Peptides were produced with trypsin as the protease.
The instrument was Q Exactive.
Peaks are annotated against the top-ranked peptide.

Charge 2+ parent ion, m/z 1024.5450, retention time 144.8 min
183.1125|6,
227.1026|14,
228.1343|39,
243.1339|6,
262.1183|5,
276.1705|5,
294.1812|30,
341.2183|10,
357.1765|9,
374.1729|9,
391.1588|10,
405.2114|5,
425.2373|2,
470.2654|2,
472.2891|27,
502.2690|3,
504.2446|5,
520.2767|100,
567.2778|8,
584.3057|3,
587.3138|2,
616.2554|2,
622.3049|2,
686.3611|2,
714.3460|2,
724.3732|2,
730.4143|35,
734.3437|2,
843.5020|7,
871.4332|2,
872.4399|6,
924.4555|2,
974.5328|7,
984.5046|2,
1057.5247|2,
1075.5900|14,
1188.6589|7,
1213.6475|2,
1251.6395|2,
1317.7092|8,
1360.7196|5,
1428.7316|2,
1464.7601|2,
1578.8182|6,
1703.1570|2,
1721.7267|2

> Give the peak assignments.
294.1812: y2 +FK, 520.2767: y4 +PE, 730.4143: y6 +PI, 843.5020: y7 +L, 974.5328: y8 +M, 1075.5900: y9 +T, 1188.6589: y10 +I, 1317.7092: y11 +E, 1464.7601: y12 +F, 1578.8182: y13 +N, 228.1343: b2 +LN, 341.2183: b3 +L, 470.2654: b4 +E, 584.3057: b5 +N, 276.1705: y2-H2O, 405.2114: y3-H2O, 502.2690: y4-H2O, 724.3732: y12-NH3 2+, 567.2778: b5-NH3, 714.3460: b6-NH3, 1057.5247: b9-NH3, 227.1026: internal PE, 243.1339: internal LE, 262.1183: internal NF, 357.1765: internal NLE, 374.1729: internal PEF, 391.1588: internal ENF, 504.2446: internal LENF

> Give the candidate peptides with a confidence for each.
LNLENFEITMLPIPEFK
How sure: 99%

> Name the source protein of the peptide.
Apolipoprotein B-100 (apoba, A0A1S3SQ44), residues 2652 to 2668.

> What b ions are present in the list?
b2, b3, b4 and b5.

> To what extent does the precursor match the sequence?
The theoretical m/z is 1024.5423, which gives an error of +2.7 ppm.